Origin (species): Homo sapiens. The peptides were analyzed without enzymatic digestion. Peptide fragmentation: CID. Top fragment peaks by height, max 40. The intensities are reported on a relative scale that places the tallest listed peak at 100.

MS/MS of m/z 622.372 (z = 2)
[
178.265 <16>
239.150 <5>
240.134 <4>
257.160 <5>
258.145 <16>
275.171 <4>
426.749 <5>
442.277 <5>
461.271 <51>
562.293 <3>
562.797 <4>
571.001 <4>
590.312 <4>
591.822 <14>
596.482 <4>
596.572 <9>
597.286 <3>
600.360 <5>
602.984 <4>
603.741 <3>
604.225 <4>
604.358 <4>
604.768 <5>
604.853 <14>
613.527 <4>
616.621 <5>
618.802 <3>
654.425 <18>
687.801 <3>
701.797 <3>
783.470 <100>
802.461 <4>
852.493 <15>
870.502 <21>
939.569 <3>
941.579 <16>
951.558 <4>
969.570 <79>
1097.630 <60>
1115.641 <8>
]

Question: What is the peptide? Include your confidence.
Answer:
#1 ATIRVLESVQK (0.99)

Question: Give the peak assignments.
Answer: 257.160 = y2-H2O, 258.145 = y2-NH3, 275.171 = y2, 426.749 = b8-H2O++, 442.277 = b4, 461.271 = y4, 590.312 = y5, 654.425 = b6, 783.470 = b7, 802.461 = y7, 852.493 = b8-H2O, 870.502 = b8, 941.579 = a9, 951.558 = b9-H2O, 969.570 = b9, 1097.630 = b10

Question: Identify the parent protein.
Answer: Paired amphipathic helix protein Sin3b (SIN3B, O75182), residues 503 to 513.

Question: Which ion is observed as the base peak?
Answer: The ion observed at m/z 783.470 is b7. It represents the first 7 residues (ATIRVLE), charge 1+.

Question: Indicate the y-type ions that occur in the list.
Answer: y2, y4, y5 and y7.